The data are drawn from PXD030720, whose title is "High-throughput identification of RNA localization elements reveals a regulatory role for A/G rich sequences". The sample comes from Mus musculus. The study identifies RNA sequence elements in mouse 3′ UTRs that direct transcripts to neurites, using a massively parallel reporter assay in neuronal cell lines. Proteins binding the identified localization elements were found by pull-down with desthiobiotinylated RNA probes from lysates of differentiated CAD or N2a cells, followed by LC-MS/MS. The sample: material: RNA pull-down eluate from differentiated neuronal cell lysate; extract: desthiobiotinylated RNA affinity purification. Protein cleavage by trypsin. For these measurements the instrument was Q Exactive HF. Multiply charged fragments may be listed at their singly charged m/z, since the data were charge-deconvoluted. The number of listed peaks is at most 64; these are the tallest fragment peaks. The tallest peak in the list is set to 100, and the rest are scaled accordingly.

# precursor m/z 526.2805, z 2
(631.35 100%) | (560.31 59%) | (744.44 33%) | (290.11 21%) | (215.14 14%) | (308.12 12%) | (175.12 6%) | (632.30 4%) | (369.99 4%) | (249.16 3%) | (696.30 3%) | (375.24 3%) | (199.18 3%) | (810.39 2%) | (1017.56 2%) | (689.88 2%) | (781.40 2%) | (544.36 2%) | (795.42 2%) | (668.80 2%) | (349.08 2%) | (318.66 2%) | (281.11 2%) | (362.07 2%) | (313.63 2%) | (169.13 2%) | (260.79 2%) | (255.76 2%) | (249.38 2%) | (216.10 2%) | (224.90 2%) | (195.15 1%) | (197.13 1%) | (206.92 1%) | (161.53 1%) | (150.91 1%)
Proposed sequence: GSYLAGQSIR
ID confidence: 99%
Not ruled out: nothing close
Error: +0.6 ppm
Share of listed intensity explained: 77%
Backbone bonds with an ion: 5 of 9
Source protein: Methenyltetrahydrofolate synthase domain-containing protein (Mthfsd, D3Z4L1)
Residues: 41-50
Organism: Mus musculus
Labelled peaks: 175.12 y1 | 216.10 int(QS) | 290.11 b3-H2O | 308.12 b3 | 375.24 y3 | 560.31 y5 | 631.35 y6 | 744.44 y7